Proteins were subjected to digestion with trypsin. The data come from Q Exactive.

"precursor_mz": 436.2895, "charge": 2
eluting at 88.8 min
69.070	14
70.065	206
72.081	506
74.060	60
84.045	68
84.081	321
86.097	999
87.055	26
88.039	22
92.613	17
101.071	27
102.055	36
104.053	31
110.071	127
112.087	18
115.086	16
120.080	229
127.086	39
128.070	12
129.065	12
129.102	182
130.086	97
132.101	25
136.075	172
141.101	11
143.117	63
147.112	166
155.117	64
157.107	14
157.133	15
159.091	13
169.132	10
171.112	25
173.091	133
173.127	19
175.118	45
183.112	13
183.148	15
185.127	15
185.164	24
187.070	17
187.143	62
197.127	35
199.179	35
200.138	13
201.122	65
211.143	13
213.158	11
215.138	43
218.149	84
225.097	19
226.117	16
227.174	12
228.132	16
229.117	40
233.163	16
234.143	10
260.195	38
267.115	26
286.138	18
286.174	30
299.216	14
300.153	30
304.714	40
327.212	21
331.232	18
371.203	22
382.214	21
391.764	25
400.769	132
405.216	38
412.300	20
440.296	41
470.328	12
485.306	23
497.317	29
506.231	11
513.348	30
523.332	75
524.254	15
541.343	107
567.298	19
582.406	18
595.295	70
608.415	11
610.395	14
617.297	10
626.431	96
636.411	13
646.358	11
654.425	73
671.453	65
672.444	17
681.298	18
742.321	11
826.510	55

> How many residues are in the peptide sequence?
Number of residues: 8.

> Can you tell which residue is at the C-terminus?
K (lysine).

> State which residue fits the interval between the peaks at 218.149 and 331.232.
With a residue mass of 113.084, leucine or isoleucine (L/I) matches the gap of 113.083.

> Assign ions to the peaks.
147.112	y1 +K
218.149	y2 +A
331.232	y3 +I
171.112	b2 +GL
327.212	b3 +R
440.296	b4 +L
541.343	b5 +T
654.425	b6 +I
129.102	y1-H2O
130.086	y1-NH3
200.138	y2-H2O
201.122	y2-NH3
523.332	b5-H2O
636.411	b6-H2O
143.117	a2
299.216	a3
412.300	a4
513.348	a5
626.431	a6
286.174	internal TIA
74.060	T immonium
84.081	K-NH3 immonium
86.097	L/I immonium
112.087	R-NH3 immonium

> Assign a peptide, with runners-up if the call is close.
GLRLTIAK, 99%

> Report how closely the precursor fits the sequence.
Error -0.7 ppm vs. calculated m/z 436.2898.